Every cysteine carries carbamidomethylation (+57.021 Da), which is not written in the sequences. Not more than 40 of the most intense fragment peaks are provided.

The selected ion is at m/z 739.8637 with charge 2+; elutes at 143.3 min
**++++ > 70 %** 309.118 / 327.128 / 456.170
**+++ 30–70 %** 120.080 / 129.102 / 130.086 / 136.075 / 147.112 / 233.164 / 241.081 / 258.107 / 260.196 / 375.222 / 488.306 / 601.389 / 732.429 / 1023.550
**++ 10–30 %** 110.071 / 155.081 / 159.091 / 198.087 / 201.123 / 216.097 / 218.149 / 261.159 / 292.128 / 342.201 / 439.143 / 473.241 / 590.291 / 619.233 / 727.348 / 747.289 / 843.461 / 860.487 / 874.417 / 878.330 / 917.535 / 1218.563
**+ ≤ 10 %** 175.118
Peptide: [Gln->pyro-Glu]-QSQEYQMLLDIK
Est. probability: 99%
Alternative assignments: none
Modifications: cyclisation to pyroglutamate on the N-terminus; Theoretical neutral mass: 1477.7123 Da; Share of listed intensity explained: 76%; Bonds covered: 9 of 11; Species: Sparus aurata; Precursor neutral mass: 1477.713 Da; Residues whose order the peaks leave open: Q1-Q3
Fragment annotation: 147.112 is y1, 260.196 is y2, 375.222 is y3, 488.306 is y4, 601.389 is y5, 732.429 is y6, 860.487 is y7, 1023.550 is y8, 327.128 is b3, 456.170 is b4, 619.233 is b5, 747.289 is b6, 878.330 is b7, 129.102 is y1-H2O, 130.086 is y1-NH3, 843.461 is y7-NH3, 309.118 is b3-H2O, 439.143 is b4-NH3, 198.087 is int(SQ-H2O), 216.097 is int(SQ), 258.107 is int(QE), 292.128 is int(YQ), 342.201 is int(LLD), 473.241 is int(MLLD), 136.075 is immonium Y

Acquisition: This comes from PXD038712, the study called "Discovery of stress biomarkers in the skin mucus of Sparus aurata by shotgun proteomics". Species sampled: Sparus aurata. The sample: material: skin mucus; treatment: repeated net-handling. The digestion used trypsin. Instrument: Q Exactive.